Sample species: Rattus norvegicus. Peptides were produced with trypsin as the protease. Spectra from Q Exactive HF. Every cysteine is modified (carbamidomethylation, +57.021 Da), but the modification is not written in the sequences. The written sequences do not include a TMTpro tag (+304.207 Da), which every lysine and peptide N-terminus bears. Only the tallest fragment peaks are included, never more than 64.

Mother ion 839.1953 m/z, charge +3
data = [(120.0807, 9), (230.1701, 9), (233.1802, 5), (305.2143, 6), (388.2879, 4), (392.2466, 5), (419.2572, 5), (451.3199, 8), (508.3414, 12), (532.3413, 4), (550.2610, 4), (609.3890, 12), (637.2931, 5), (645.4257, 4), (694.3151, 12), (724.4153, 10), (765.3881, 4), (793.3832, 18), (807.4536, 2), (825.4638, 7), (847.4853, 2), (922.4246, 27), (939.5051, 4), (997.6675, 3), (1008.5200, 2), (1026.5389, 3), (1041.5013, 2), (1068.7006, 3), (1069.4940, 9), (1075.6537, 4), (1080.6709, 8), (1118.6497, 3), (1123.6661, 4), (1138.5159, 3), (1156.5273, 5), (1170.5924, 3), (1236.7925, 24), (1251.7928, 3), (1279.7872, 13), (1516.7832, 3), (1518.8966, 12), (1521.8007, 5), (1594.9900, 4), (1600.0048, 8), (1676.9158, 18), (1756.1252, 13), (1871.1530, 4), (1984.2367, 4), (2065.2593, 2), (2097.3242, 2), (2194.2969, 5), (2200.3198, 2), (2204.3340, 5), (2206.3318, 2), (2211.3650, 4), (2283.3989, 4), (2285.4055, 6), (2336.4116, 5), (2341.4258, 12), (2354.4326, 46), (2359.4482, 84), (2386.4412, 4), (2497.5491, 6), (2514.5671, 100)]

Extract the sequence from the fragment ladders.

Precursor neutral mass is 2514.564 Da (m/z 839.1953, charge state 3+).

From the C-terminus, the y series, with water plus one proton (19.018) as its origin:
y1 451.3199: +432.3021 = K(+304.21)
y3 997.6675: +546.3476 = a mass that would fit K(+304.21) + N
y4 1068.7006: +71.0331 = A
y6 1236.7925: +168.0919 = a mass that would fit A + P
y8 1756.1252: +519.3327 = a mass that would fit K(+304.21) + S
y9 1871.1530: +115.0278 = D
y10 1984.2367: +113.0837 = L/I
y11 2097.3242: +113.0875 = L/I
Spacing between the final y ion and MH+: 418.25 = N with the terminal +304.21

b series from the N-terminal end, starting value H+ (1.007):
b1 419.2572: +418.2499 = N with the terminal +304.21
b2 532.3413: +113.0841 = L/I
b3 645.4257: +113.0844 = L/I
b5 847.4853: +202.0596 = a mass that would fit A + M, or D + S
b6 1279.7872: +432.3019 = K(+304.21)
b(n) 2065.2593: +785.4721 = a stretch of undetermined residues
Remaining mass between the last b ion and MH+ - H2O: 432.30 = K(+304.21)

The complement of y 1756.1252 lies 87.03 from b 847.4853: S

These steps get as far as NLLDSK[168.0919 Da]A[546.3476 Da]K, leaving the gaps open. I and L are not distinguished.

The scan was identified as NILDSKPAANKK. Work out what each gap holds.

- PA: calculated 168.090, observed 168.0919
- NK[+304.2071]: calculated 546.345, observed 546.3476
Its calculated mass is 2514.564 Da, and the precursor gives 2514.564.

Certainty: 99%
Assignments:
y1	451.3199
y3	997.6675
y4	1068.7006
y6	1236.7925
y8	1756.1252
y9	1871.1530
y10	1984.2367
y11	2097.3242
b1	419.2572
b2	532.3413
b3	645.4257
b5	847.4853
b6	1279.7872
b11	2065.2593
a6	1251.7928
tag ion	305.2143